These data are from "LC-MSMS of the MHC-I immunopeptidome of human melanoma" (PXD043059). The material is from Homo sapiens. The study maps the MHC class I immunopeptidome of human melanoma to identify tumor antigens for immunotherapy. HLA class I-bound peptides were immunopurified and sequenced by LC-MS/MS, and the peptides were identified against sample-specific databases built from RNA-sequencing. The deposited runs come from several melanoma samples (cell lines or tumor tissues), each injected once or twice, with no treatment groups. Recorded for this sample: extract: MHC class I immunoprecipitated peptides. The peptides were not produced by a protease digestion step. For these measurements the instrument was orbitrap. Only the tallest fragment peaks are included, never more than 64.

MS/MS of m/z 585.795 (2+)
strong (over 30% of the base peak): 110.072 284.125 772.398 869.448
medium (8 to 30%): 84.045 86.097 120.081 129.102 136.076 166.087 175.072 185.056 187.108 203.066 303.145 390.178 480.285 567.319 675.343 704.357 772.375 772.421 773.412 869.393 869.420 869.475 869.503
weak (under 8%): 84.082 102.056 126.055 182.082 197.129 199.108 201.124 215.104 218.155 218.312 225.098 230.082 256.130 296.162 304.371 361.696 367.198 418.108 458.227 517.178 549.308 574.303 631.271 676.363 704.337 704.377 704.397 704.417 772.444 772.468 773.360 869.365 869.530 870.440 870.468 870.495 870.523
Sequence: DSVPPTAISHF 99%
Modified residues: none; Molecular formula: C53H79N13O17; Intensity explained: 58%; Bonds covered: 8 of 10
Ions assigned: 869.448 is y8+, 284.125 is b3-H2O+, 110.072 is immonium H, 772.398 is y7+, 86.097 is immonium L/I, 120.081 is immonium F, 203.066 is b2+, 187.108 is int SV, 303.145 is y2+, 166.087 is y1+, 390.178 is y3+, 480.285 is int PPTAI, 175.072 is a2+, 185.056 is b2-H2O+, 675.343 is y6+, 201.124 is int IS, 197.129 is int VP, 225.098 is int SH, 367.198 is int PPTA, 574.303 is y5+, 296.162 is int PPT, 199.108 is int PT